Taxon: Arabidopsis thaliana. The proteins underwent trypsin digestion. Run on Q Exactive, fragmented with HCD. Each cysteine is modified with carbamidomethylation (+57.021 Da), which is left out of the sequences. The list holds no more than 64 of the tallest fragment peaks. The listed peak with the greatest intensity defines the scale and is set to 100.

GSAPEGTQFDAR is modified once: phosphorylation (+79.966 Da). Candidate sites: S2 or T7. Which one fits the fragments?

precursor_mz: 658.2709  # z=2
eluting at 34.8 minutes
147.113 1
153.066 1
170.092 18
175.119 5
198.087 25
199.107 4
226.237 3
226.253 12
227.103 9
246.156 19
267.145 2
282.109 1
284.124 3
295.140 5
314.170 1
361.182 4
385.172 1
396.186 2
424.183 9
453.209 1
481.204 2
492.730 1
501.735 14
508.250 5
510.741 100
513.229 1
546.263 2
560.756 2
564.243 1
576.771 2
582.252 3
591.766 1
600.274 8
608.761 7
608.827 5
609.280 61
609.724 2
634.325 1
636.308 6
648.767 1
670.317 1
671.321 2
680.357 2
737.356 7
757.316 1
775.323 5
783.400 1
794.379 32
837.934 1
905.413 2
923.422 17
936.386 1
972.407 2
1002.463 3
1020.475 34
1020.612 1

The observation of y9++ at 510.741, y7 at 794.379 and y9 at 1020.475 is consistent with S2 and inconsistent with T7. It is on S2, making the peptide GS(+79.97)APEGTQFDAR.

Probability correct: 0.99
Annotated peaks: y1 175.119, b3-H3PO4 198.087, int PE-CO 199.107, int PE 227.103, y2 246.156, int PEG 284.124, b4-H3PO4 295.140, y3 361.182, int PEGT 385.172, b5-H3PO4 424.183, y8-H2O++ 453.209, b6-H3PO4 481.204, y9-H2O++ 501.735, y4 508.250, y9++ 510.741, int PEGTQ 513.229, y10++ 546.263, b7-H3PO4 582.252, p-H3PO4++ 609.280, y5 636.308, y6 737.356, y7 794.379, y8-H2O 905.413, y8 923.422, b10-H3PO4 972.407, y9-H2O 1002.463, y9 1020.475